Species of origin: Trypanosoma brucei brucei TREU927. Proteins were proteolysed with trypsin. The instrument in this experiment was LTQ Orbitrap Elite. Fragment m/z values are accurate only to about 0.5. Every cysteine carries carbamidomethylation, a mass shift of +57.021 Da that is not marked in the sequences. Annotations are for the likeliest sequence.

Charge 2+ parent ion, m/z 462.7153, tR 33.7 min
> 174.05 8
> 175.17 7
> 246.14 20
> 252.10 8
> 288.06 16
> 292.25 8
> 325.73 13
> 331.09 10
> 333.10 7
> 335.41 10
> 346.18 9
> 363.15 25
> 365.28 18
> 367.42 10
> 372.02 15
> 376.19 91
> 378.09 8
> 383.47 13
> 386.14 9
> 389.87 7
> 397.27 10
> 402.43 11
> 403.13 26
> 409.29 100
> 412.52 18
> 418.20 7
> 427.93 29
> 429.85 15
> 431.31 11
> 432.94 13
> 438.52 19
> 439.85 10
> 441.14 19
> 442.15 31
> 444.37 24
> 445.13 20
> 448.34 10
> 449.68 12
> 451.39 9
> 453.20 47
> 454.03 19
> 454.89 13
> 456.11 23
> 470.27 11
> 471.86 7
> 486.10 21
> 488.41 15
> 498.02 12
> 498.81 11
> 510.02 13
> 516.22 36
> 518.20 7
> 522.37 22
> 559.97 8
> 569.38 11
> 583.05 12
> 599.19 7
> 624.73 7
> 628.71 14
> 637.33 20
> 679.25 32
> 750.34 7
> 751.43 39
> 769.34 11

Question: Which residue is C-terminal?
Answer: It is arginine (R).

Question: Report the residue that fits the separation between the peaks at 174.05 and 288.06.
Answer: Observed 114.01, residue mass 114.04, matched to asparagine (N).

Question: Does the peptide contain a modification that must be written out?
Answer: Modified: yes (acetylation on the N-terminus).

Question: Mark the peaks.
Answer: {"174.05": "b1", "246.14": "y2", "288.06": "b2", "376.19": "y6(2+)", "386.14": "b3-NH3", "403.13": "b3", "409.29": "y3", "516.22": "b4", "522.37": "y4", "637.33": "y5", "679.25": "b5", "750.34": "b6", "751.43": "y6"}

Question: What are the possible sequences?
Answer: {"[Acetyl]-MNDIYAR": "99%"}

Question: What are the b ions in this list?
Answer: b1, b2, b3, b4, b5 and b6.

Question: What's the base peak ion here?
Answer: You are looking at y3 at m/z 409.29, which corresponds to the last 3 residues (YAR), charge 1+.

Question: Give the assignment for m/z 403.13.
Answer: m/z 403.13 represents b3, namely the first 3 residues (MND), charge 1+.